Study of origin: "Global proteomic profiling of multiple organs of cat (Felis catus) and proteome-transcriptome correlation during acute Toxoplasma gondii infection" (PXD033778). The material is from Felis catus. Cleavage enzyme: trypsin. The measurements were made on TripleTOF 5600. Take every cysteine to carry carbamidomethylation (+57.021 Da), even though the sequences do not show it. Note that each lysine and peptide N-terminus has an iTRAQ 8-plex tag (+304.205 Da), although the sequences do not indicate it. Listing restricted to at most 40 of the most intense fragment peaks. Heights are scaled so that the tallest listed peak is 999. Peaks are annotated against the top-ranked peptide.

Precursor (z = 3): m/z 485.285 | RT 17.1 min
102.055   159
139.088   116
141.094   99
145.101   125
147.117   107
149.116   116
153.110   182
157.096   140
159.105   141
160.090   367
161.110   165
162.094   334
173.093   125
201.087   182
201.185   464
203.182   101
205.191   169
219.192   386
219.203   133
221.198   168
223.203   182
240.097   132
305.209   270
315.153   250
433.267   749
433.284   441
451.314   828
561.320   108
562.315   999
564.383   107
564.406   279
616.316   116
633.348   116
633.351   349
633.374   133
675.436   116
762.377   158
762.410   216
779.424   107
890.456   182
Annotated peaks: 451.314 = y1; 564.406 = y2; 433.267 = b1; 562.315 = b2; 633.351 = b3; 890.456 = b5; 675.436 = y3-NH3; 616.316 = b3-NH3; 102.055 = immonium E
Call: QEAEQLK
Probability correct: 99%
Elemental formula: C49[13C]14H108N16[15N]2O20
Calculated mass: 1452.8398 Da
Explained intensity: 39%
Cleavages seen: 5 of 6
Taxon: Felis catus